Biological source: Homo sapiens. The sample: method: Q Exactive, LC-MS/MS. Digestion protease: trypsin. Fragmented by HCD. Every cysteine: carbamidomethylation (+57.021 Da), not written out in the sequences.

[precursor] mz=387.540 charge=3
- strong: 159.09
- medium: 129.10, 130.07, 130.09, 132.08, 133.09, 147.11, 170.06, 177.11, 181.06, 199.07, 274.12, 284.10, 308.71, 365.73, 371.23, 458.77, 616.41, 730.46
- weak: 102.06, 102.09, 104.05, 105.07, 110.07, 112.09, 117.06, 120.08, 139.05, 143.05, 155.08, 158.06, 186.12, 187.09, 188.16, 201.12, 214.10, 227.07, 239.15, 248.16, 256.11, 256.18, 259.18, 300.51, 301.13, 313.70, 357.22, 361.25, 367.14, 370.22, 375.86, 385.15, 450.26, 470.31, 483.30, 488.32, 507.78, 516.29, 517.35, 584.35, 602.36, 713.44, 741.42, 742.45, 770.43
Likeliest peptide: EDWNVRITK
P(correct): 99%
Next best: none close
Mods: none; Molecular formula: C51H81N15O16; Theoretical neutral mass: 1159.5986 Da; Explained intensity: 53%; Bonds covered: 8 of 8; Protein: General transcription factor II-I (GTF2I, P78347); Position in protein: 562-570; Species: Homo sapiens; Residues whose order the peaks leave open: none
Annotated peaks: 102.06 a1; 112.09 immonium R-17; 129.10 y1-18; 130.09 y1-17; 147.11 y1; 159.09 immonium W; 227.07 b2-18; 248.16 y2; 256.18 internal-VR; 259.18 y4^2; 301.13 internal-WN; 308.71 y5^2; 357.22 y6-17^2; 361.25 y3; 365.73 y6^2; 370.22 internal-NVR; 450.26 y7-17^2; 458.77 y7^2; 470.31 internal-VRIT; 483.30 internal-NVRI; 516.29 y8^2; 517.35 y4; 616.41 y5; 713.44 y6-17; 730.46 y6